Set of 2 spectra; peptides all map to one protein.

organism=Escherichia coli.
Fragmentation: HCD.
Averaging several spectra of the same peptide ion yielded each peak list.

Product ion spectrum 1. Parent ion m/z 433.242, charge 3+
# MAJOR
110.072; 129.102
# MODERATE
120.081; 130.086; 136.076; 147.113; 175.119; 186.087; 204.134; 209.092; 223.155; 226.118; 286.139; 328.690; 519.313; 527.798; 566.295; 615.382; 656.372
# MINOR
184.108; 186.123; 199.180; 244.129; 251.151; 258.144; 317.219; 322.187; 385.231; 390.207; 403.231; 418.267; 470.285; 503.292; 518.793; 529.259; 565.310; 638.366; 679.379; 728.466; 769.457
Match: DKN(+0.98)GIIHTTIGK, confident, 99%
Annotated peaks:
| m/z | ion |
|---|---|
| 110.072 | immonium H |
| 129.102 | y1-18 |
| 130.086 | y1-17 |
| 147.113 | y1 |
| 186.123 | y2-18 |
| 204.134 | y2 |
| 223.155 | internal IH-28 |
| 226.118 | b2-18 |
| 244.129 | b2 |
| 251.151 | internal IH |
| 286.139 | internal N(+0.98)GI |
| 317.219 | y3 |
| 328.690 | y6^2 |
| 385.231 | y7^2 |
| 390.207 | b7^2 |
| 418.267 | y4 |
| 470.285 | y9^2 |
| 518.793 | y10-18^2 |
| 519.313 | y5 |
| 527.798 | y10^2 |
| 529.259 | b5 |
| 638.366 | y6-18 |
| 656.372 | y6 |
| 769.457 | y7 |

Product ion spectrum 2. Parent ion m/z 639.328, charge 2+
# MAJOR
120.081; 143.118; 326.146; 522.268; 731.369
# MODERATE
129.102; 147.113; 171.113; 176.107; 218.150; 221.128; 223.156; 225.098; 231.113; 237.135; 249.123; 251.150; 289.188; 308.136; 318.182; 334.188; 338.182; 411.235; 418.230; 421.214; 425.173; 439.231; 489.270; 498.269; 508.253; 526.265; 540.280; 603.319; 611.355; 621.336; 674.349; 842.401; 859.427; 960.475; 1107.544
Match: AVFTQGANAEAAK, confident, 99%
Annotated peaks:
| m/z | ion |
|---|---|
| 120.081 | immonium F |
| 129.102 | y1-18 |
| 143.118 | a2 |
| 147.113 | y1 |
| 171.113 | b2 |
| 218.150 | y2 |
| 221.128 | internal FT-28 |
| 231.113 | internal FT-18 |
| 249.123 | internal FT |
| 289.188 | y3 |
| 318.182 | b3 |
| 418.230 | y4 |
| 421.214 | y9-18^2 |
| 489.270 | y5 |
| 674.349 | y7 |
| 731.369 | y8 |
| 859.427 | y9 |
| 960.475 | y10 |
| 1107.544 | y11 |

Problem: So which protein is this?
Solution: Large ribosomal subunit protein uL1 (rplA, P0A7L0).

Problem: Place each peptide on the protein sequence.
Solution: AVFTQGANAEAAK (76-88), DKNGIIHTTIGK (166-177).

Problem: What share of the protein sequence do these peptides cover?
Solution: 25 of 234 residues; coverage 11%.